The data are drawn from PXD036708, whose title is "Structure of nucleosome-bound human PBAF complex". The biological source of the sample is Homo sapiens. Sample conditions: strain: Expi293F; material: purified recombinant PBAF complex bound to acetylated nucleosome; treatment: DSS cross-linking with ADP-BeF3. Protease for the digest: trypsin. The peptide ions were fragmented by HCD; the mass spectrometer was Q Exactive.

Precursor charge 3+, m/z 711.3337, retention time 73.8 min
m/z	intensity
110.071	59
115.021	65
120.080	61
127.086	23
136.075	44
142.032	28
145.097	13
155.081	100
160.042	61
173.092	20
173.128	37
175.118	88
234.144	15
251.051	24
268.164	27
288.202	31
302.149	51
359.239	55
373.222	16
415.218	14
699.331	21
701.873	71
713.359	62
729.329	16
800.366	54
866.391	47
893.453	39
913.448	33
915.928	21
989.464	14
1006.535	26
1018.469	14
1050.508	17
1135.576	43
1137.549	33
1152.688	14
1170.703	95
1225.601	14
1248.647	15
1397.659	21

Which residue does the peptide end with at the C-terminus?
That is arginine (R).

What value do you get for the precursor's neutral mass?
Take the m/z, subtract 1.00728, multiply what remains by 3, and you get 2130.979 Da.

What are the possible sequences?
PGFVGYNPYSHLAYNNYR 99%

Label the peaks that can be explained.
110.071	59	imm(H)
115.021	65	unassigned
120.080	61	imm(F)
127.086	23	a2
136.075	44	imm(Y)
142.032	28	unassigned
145.097	13	unassigned
155.081	100	b2
160.042	61	unassigned
173.092	20	unassigned
173.128	37	unassigned
175.118	88	y1
234.144	15	unassigned
251.051	24	unassigned
268.164	27	unassigned
288.202	31	unassigned
302.149	51	b3
359.239	55	unassigned
373.222	16	unassigned
415.218	14	unassigned
699.331	21	y11(2+)
701.873	71	unassigned
713.359	62	unassigned
729.329	16	y5
800.366	54	y6
866.391	47	y14(2+)
893.453	39	unassigned
913.448	33	y7
915.928	21	y15(2+)
989.464	14	y16(2+)
1006.535	26	unassigned
1018.469	14	unassigned
1050.508	17	y8
1135.576	43	unassigned
1137.549	33	y9
1152.688	14	unassigned
1170.703	95	unassigned
1225.601	14	unassigned
1248.647	15	unassigned
1397.659	21	y11

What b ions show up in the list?
b2 and b3.

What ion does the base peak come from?
mz=155.081; ion=b2; description=the first 2 residues (PG), charge 1+